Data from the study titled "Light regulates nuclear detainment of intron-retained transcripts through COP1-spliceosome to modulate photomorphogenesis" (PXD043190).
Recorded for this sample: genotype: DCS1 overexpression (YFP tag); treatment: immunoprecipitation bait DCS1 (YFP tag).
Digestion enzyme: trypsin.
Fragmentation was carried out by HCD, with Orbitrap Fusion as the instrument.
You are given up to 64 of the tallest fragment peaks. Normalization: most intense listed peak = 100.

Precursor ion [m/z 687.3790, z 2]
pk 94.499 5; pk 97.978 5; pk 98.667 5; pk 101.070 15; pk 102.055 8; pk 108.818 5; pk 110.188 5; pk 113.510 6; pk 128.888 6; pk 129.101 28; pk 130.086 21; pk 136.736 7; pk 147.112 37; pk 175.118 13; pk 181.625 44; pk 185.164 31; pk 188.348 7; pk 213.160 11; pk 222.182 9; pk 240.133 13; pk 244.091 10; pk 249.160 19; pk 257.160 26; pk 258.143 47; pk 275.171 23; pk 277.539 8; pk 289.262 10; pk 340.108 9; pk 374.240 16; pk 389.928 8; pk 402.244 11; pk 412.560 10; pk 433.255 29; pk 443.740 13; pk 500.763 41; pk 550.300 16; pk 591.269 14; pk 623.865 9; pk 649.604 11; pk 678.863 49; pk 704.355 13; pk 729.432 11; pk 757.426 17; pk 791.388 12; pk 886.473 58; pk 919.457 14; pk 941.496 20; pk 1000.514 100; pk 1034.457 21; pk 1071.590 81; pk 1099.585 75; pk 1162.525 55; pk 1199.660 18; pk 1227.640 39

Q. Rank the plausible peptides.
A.
  YLRPNLENVQK: confident

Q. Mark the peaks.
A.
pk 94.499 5 unassigned; pk 97.978 5 unassigned; pk 98.667 5 unassigned; pk 101.070 15 Imm-Q; pk 102.055 8 Imm-E; pk 108.818 5 unassigned; pk 110.188 5 unassigned; pk 113.510 6 unassigned; pk 128.888 6 unassigned; pk 129.101 28 y1-H2O; pk 130.086 21 y1-NH3; pk 136.736 7 unassigned; pk 147.112 37 y1; pk 175.118 13 unassigned; pk 181.625 44 unassigned; pk 185.164 31 unassigned; pk 188.348 7 unassigned; pk 213.160 11 unassigned; pk 222.182 9 unassigned; pk 240.133 13 unassigned; pk 244.091 10 internal EN; pk 249.160 19 a2; pk 257.160 26 y2-H2O; pk 258.143 47 y2-NH3; pk 275.171 23 y2; pk 277.539 8 unassigned; pk 289.262 10 unassigned; pk 340.108 9 unassigned; pk 374.240 16 y3; pk 389.928 8 unassigned; pk 402.244 11 unassigned; pk 412.560 10 unassigned; pk 433.255 29 b3; pk 443.740 13 b7++; pk 500.763 41 b8++; pk 550.300 16 b9++; pk 591.269 14 unassigned; pk 623.865 9 unassigned; pk 649.604 11 unassigned; pk 678.863 49 parent-NH3++; pk 704.355 13 unassigned; pk 729.432 11 a6; pk 757.426 17 b6; pk 791.388 12 unassigned; pk 886.473 58 b7; pk 919.457 14 unassigned; pk 941.496 20 y8; pk 1000.514 100 b8; pk 1034.457 21 unassigned; pk 1071.590 81 a9; pk 1099.585 75 b9; pk 1162.525 55 unassigned; pk 1199.660 18 unassigned; pk 1227.640 39 b10

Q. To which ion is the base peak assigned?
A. m/z 1000.514 = b8; the first 8 residues (YLRPNLEN), charge 1+.

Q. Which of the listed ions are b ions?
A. b3, b6, b7, b8, b9 and b10.